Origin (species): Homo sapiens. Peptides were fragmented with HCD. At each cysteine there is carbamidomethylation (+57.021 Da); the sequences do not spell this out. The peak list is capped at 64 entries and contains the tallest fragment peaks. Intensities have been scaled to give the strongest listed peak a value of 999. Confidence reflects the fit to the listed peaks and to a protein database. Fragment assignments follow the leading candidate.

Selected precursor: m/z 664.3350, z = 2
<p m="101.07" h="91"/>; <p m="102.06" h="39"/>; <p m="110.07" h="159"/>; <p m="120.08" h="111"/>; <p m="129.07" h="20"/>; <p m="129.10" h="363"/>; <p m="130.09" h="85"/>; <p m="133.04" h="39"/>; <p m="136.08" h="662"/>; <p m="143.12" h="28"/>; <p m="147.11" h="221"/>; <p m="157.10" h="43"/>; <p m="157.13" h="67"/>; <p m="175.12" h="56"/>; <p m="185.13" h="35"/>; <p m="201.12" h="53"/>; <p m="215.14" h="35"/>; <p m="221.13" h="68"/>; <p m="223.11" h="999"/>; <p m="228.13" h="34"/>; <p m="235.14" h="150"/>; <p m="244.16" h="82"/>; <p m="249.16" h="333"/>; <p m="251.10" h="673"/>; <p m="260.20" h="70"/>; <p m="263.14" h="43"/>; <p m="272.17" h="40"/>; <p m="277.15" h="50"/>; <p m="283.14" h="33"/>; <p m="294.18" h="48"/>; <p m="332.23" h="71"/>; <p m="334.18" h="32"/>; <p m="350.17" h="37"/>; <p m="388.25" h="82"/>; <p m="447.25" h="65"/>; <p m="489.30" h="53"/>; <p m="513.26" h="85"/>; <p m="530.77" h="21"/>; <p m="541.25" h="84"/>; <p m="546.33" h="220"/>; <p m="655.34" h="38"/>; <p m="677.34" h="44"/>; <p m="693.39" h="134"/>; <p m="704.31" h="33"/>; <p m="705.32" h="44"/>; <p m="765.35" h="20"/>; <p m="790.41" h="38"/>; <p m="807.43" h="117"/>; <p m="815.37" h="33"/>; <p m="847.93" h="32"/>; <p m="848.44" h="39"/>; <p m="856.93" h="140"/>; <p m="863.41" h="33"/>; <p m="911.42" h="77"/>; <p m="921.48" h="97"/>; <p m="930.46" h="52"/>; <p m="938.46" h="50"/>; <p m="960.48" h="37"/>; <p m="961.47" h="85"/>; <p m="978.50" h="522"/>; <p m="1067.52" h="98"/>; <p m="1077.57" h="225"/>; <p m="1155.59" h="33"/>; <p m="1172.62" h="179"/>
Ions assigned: 147.11 [y1], 260.20 [y2], 388.25 [y4], 489.30 [y5], 546.33 [y6], 693.39 [y7], 807.43 [y8], 921.48 [y9], 978.50 [y10], 1077.57 [y11], 251.10 [b2], 350.17 [b3], 129.10 [y1-H2O], 130.09 [y1-NH3], 790.41 [y8-NH3], 960.48 [y10-H2O], 961.47 [y10-NH3], 530.77 [y11-NH3++], 223.11 [a2], 101.07 [int. GA-CO], 129.07 [int. GA], 157.10 [int. VG], 157.13 [int. AL-CO], 185.13 [int. AL], 235.14 [int. YV-CO], 263.14 [int. YV], 120.08 [immonium F], 136.08 [immonium Y]
Possible sequences:
1. SYVGNNFGTGALK (confidence 0.99)
Modifications: none
Chemical formula: C59H90N16O19
Theoretical neutral mass: 1326.6568 Da
Intensity explained: 69%
Protein's organism: Homo sapiens
Neutral mass: 1326.655 Da